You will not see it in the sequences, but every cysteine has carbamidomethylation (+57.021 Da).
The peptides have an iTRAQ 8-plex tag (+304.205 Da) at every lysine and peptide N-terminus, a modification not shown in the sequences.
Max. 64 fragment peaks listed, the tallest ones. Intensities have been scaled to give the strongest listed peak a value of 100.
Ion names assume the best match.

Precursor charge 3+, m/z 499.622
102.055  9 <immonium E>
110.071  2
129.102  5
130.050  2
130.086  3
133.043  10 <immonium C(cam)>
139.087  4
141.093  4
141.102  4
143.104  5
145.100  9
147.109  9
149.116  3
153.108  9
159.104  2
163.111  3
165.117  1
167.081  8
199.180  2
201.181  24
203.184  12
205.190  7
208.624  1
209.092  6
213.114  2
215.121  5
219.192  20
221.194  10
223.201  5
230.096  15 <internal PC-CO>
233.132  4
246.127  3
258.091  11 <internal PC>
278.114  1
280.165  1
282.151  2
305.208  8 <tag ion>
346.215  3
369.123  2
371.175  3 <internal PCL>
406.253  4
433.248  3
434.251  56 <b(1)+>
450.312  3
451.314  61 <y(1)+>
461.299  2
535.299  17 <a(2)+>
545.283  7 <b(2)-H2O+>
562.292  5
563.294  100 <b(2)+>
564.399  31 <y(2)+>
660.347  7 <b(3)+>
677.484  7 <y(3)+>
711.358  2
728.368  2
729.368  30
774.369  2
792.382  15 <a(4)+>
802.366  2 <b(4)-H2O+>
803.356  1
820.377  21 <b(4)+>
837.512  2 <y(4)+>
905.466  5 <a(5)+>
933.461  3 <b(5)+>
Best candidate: EEPCLLK [0.99]
Elemental formula: C52[13C]14H113N15[15N]2O19S
Intensity explained: 62%
Bonds covered: 6 of 6
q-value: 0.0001
Neutral mass: 1495.844 Da

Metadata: Sample origin: Capra hircus. The protein sample was treated with trypsin for digestion. Measured on Q Exactive HF.